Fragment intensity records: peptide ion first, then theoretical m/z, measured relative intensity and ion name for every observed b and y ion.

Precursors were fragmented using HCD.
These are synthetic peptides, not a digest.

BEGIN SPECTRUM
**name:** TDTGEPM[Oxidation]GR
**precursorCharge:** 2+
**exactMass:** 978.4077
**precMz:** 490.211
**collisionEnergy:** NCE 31
# mass;Intensity;ion
175.12;35;y1
217.08;728;b2
232.14;67;y2
238.62;107;y4++
303.14;12;y5++
318.13;85;b3
331.65;9;y6++
375.15;32;b4
379.18;26;y3
382.17;71;y7++
476.23;999;y4
504.19;30;b5
601.25;2;b6
605.27;73;y5
662.29;413;y6
763.34;450;y7
878.37;59;y8
END SPECTRUM

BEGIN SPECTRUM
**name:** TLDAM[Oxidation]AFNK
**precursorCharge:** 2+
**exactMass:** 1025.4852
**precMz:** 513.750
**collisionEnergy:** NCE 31
# mass;Intensity;ion
147.11;523;y1
215.14;440;b2
240.13;86;y4++
261.16;210;y2
330.17;198;b3
349.17;55;y6++
401.20;23;b4
408.22;228;y3
463.23;29;y8++
479.26;239;y4
619.28;12;b6
626.30;84;y5
697.33;290;y6
766.34;8;b7
812.36;999;y7
880.39;13;b8
925.44;53;y8
END SPECTRUM

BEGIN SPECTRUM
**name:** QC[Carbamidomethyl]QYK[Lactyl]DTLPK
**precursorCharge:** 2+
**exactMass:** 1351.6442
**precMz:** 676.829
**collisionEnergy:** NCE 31
# mass;Intensity;ion
147.11;332;y1
244.17;999;y2
289.10;6;b2
357.25;71;y3
458.30;106;y4
468.76;18;y7++
498.71;7;b7++
573.32;174;y5
612.80;3;y9++
773.44;126;y6
780.33;5;b5
936.50;172;y7
1064.56;97;y8
1224.59;4;y9
END SPECTRUM

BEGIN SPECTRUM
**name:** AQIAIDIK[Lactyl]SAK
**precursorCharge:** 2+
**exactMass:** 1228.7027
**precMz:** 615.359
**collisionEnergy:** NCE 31
# mass;Intensity;ion
147.11;80;y1
200.10;999;b2
218.15;21;y2
305.18;107;y3
313.19;139;b3
384.22;127;b4
423.75;10;y7++
497.31;2;b5
505.30;119;y4
515.81;12;y9++
542.31;52;b10++
612.34;15;b6
618.38;108;y5
725.42;8;b7
733.41;219;y6
846.49;262;y7
917.53;412;y8
1030.61;278;y9
END SPECTRUM

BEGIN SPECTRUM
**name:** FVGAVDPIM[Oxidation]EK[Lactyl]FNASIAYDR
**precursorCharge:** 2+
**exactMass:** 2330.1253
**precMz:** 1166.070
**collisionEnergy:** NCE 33
# mass;Intensity;ion
175.12;987;y1
247.14;499;b2
304.17;999;b3
375.20;690;b4
524.25;700;y4
724.36;335;y6
909.44;455;y8
1056.51;753;y9
1256.63;385;y10
END SPECTRUM

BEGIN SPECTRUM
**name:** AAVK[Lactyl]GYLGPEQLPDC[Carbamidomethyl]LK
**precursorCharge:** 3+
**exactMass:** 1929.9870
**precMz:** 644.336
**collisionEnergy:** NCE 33
# mass;Intensity;ion
143.08;281;b2
147.11;429;y1
242.15;411;b3
260.20;232;y2
388.22;46;b7++
416.73;89;b8++
420.23;64;y3
442.27;480;b4
499.29;341;b5
578.79;389;y10++
662.35;999;b6
775.43;569;b7
832.46;939;b8
1058.55;133;b10
1156.57;336;y10
1186.61;105;b11
END SPECTRUM

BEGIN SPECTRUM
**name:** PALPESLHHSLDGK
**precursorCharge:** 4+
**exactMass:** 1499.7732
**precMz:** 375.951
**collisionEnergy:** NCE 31
# mass;Intensity;ion
147.11;245;y1
169.10;851;b2
204.13;999;y2
216.63;5;y4++
260.14;35;y5++
282.18;659;b3
302.83;15;y8+++
319.16;212;y3
328.18;20;b9+++
328.67;59;y6++
331.84;51;y9+++
374.86;8;y10+++
379.23;479;b4
397.20;338;y7++
407.21;109;y11+++
432.25;93;y4
433.22;8;b12+++
452.23;5;b13+++
453.74;121;y8++
491.76;37;b9++
497.26;323;y9++
508.28;111;b5
519.28;309;y5
535.27;273;b10++
561.78;56;y10++
591.82;26;b11++
595.31;60;b6
610.31;252;y11++
649.33;52;b12++
656.34;305;y6
708.39;2;b7
793.40;48;y7
845.45;42;b8
906.48;25;y8
END SPECTRUM

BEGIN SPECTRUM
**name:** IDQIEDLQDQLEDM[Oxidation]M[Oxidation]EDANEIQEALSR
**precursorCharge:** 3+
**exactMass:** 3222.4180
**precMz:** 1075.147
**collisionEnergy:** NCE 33
# mass;Intensity;ion
175.12;736;y1
229.12;309;b2
262.15;371;y2
357.18;999;b3
375.24;209;y3
446.27;259;y4
575.31;323;y5
703.37;663;y6
816.46;314;y7
945.50;441;y8
1059.54;266;y9
1130.58;292;y10
1245.61;308;y11
1311.64;427;b11
1374.65;347;y12
END SPECTRUM

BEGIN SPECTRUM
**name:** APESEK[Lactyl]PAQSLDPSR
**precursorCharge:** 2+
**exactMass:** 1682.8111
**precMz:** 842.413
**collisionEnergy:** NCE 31
# mass;Intensity;ion
169.10;268;b2
175.12;999;y1
298.14;364;b3
359.20;773;y3
385.17;75;b4
474.23;94;y4
514.21;9;b5
549.26;35;b10++
585.81;21;y10++
674.35;100;y6
714.33;434;b6
806.89;214;y14++
811.38;57;b7
970.50;666;y9
1010.48;11;b9
1170.61;102;y10
1299.65;37;y11
1325.62;109;b12
1386.69;203;y12
1515.73;12;y13
1612.78;18;y14
END SPECTRUM

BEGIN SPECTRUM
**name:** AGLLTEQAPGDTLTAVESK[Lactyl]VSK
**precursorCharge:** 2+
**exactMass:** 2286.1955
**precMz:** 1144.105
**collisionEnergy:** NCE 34
# mass;Intensity;ion
147.11;78;y1
234.14;86;y2
242.15;340;b3
333.21;58;y3
355.23;88;b4
456.28;96;b5
533.33;97;y4
620.36;249;y5
713.38;77;b7
749.40;245;y6
784.42;144;b8
848.47;196;y7
919.51;184;y8
1020.56;191;y9
1154.57;56;b12
1234.69;105;y11
1406.74;88;y13
1503.79;999;y14
1574.83;218;y15
END SPECTRUM

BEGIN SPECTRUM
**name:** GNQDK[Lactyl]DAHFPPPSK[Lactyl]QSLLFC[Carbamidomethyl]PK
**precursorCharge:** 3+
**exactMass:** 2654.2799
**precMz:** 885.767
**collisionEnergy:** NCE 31
# mass;Intensity;ion
147.11;783;y1
172.07;160;b2
244.17;769;y2
332.68;94;y5++
404.20;103;y3
432.74;44;y7++
469.70;234;b8++
496.77;202;y8++
543.24;255;b9++
551.26;189;y4
591.76;123;b10++
596.82;347;y9++
615.27;130;b5
640.29;169;b11++
730.30;88;b6
732.33;451;b13++
785.92;81;y13++
832.39;999;b14++
938.40;341;b8
996.48;73;b17++
1021.01;828;y17++
1085.46;375;b9
1182.52;166;b10
1279.57;117;b11
END SPECTRUM

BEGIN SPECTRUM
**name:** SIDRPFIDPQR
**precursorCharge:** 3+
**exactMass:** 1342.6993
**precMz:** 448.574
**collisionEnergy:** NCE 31
# mass;Intensity;ion
175.12;203;y1
200.62;55;y3++
201.12;156;b2
236.63;11;b4++
258.13;41;y4++
285.16;40;b5++
303.18;47;y2
316.15;22;b3
358.69;26;b6++
400.23;999;y3
436.73;26;y7++
472.25;49;b4
472.75;13;b8++
514.79;102;y8++
515.26;220;y4
521.27;10;b9++
569.30;17;b5
572.30;629;y9++
628.34;26;y5
628.84;63;y10++
716.37;166;b6
775.41;11;y6
829.46;22;b7
872.46;102;y7
944.48;26;b8
END SPECTRUM